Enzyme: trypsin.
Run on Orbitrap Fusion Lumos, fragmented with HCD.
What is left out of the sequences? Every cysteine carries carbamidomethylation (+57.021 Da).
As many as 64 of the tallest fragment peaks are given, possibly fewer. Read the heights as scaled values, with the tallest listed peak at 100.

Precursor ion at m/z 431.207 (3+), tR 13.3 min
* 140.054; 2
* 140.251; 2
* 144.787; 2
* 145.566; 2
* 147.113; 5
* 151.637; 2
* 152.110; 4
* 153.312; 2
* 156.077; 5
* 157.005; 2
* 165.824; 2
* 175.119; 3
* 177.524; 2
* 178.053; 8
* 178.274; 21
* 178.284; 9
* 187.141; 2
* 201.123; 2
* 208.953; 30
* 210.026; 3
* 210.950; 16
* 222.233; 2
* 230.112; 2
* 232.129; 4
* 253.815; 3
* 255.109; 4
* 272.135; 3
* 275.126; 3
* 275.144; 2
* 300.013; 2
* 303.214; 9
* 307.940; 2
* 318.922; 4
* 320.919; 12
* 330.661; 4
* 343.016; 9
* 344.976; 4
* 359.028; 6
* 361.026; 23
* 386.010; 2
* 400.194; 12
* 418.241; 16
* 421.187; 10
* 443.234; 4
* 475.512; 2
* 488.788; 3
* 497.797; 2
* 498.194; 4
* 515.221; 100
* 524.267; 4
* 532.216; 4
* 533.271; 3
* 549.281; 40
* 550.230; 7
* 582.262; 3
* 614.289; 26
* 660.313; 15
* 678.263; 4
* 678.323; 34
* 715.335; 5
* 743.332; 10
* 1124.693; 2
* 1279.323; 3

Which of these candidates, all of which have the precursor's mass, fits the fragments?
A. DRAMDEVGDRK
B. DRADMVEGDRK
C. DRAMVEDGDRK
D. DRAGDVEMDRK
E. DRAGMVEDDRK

Choice D (DRAGDVEMDRK). The b and y ion matches total 5 for A, 5 for B, 5 for C, 12 for D and 7 for E.

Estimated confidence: very strong, 99%
Ions assigned: y1 (147.113), y2 (303.214), y2 2+ (152.110), y3 (418.241), y4 (549.281), y4 2+ (275.144), y5 (678.323), b2 (272.135), b4 (400.194), b5 (515.221), b6 (614.289), b7 (743.332), y5-H2O (660.313), y5-H2O 2+ (330.661), b2-NH3 (255.109), b5-NH3 (498.194), a7 (715.335), int EMDR (532.216)